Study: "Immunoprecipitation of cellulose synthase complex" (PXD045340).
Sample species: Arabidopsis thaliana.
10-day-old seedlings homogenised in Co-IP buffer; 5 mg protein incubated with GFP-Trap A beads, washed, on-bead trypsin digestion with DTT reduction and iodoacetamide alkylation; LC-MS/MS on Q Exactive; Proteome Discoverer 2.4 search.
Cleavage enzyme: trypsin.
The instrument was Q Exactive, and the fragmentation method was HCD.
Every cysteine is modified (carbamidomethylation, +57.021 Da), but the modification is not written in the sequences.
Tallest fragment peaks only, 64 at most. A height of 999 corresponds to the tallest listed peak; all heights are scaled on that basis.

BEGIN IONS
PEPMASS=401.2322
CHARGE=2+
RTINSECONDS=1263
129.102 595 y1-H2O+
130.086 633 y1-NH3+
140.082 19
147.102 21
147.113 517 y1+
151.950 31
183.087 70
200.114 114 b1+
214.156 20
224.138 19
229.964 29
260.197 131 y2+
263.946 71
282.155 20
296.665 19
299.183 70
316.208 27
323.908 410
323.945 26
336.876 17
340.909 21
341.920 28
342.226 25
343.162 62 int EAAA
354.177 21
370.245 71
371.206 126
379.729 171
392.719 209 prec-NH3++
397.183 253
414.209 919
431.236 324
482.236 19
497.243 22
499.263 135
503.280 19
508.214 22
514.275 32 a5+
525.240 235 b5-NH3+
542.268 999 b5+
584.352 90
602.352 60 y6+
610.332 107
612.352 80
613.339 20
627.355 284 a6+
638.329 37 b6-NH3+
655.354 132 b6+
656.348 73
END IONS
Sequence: [Carbamyl]-REAAALK
Assignment confidence: uncertain
Observed mass: 800.450 Da